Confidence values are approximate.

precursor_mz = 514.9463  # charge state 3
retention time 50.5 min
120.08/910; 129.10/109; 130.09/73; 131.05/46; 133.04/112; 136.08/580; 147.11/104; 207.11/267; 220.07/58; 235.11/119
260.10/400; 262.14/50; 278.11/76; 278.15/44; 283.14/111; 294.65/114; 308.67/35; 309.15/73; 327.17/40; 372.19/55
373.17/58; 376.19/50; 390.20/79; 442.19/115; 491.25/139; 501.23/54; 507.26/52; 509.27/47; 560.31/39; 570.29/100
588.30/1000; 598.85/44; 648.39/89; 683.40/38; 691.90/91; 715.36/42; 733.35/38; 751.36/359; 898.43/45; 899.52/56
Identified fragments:
ion	m/z
a1	133.04
y1-H2O	129.10
y1	147.11
y12 2+	691.90
y11 2+	648.39
y1-NH3	130.09
a2	220.07
b8	899.52
y4	507.26
parent-NH3 3+	509.27
y2	278.15
y10 2+	598.85
y6	715.36
b10-H2O 2+	560.31
b5 2+	308.67
Proposed sequence: C[Carbamidomethyl]SVIRVIAHTQMK [0.99]
Modified residues: carbamidomethylation on C1; Molecular formula: C65H115N21O18S2; Backbone bonds with an ion: 9 of 12; Protein: 60S ribosomal protein L3 (LOC113506956, A0A7E5WYP5); Location: 157-169; Organism: Trichoplusia ni; Precursor neutral mass: 1541.817 Da; Specificity: one end was not made by the enzyme; Order not fixed by the main ion series: I4-R5, V6-I7, T10-Q11

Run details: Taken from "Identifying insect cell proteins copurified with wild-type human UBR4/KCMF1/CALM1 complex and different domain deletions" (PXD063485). Species sampled: Trichoplusia ni. Sample conditions: strain: High Five cells; material: purified recombinant human UBR4/KCMF1/CALM1 complex with copurified insect proteins; extract: HisTrap affinity and size-exclusion purification. Proteins were digested with trypsin. The instrument in this experiment was Orbitrap Exploris 480; ions were fragmented by HCD.